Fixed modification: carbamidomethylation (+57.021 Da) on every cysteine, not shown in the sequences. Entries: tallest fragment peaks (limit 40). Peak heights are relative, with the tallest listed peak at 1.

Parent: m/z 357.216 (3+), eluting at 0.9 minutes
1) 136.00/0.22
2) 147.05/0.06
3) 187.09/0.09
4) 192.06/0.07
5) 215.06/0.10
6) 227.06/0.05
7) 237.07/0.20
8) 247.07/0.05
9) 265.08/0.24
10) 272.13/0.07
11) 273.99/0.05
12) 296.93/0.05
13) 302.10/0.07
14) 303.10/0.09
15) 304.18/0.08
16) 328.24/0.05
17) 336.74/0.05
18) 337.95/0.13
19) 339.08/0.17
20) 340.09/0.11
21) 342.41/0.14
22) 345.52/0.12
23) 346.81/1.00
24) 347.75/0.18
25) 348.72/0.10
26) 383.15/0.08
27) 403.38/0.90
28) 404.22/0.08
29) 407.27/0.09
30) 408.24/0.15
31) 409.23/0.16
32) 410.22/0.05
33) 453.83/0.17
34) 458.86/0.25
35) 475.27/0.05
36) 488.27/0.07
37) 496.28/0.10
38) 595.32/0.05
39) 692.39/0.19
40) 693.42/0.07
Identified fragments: y1+ 147.05 | y3+ 383.15 | y3++ 192.06 | y4+ 496.28 | y5+ 595.32 | y6+ 692.39 | y6++ 346.81 | y7++ 403.38 | y8++ 453.83 | y8+++ 303.10 | b2+ 265.08 | b4+ 475.27 | b2-H2O+ 247.07 | a2+ 237.07 | immonium Y 136.00 | y6+ isotope 693.42
Hits:
#1 YTIPVLHVK | about even
#2 YTLPVLHVK | about even

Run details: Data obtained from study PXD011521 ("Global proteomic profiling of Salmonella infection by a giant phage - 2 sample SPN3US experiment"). The peptides result from digestion with trypsin. The measurements were made on LTQ Orbitrap Velos. The fragment scans are low resolution (about ±0.5 m/z).